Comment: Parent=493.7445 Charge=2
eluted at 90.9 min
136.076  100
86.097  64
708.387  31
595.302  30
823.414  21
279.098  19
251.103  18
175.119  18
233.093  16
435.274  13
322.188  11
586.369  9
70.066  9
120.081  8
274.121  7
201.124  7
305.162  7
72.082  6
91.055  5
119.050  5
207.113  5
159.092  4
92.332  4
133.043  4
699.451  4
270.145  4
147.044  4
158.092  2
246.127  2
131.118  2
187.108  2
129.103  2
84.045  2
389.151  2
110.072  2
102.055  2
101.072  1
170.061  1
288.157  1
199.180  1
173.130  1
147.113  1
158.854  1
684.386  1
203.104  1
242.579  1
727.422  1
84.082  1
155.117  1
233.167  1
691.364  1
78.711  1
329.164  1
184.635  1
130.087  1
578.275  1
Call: YDLC(cam)IFR
Estimated probability: 0.99
PTMs: carbamidomethylation on C4 | Monoisotopic mass: 985.4691 Da | Backbone bonds with an ion: 6 of 6 | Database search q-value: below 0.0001 | Source protein: Histone-lysine N-methyltransferase SUV39H1 (Suv39h1, O54864) | Location: 243-249 | Species: Mus musculus | Neutral mass: 985.474 Da | Order not shown by the fragments: none
Fragment assignments: 86.097 -> imm L/I; 120.081 -> imm F; 133.043 -> imm C(cam); 136.076 -> imm Y; 158.092 -> y1-NH3; 175.119 -> y1; 246.127 -> internal LC(cam)-CO; 251.103 -> a2; 274.121 -> internal LC(cam); 279.098 -> b2; 305.162 -> y2-NH3; 322.188 -> y2; 389.151 -> internal DLC(cam); 435.274 -> y3; 578.275 -> y4-NH3; 595.302 -> y4; 691.364 -> y5-NH3; 708.387 -> y5; 823.414 -> y6

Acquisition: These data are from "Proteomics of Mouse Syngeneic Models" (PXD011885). This one is from Mus musculus. Proteolysis: trypsin. Fragment spectra were generated by HCD and measured on Q Exactive.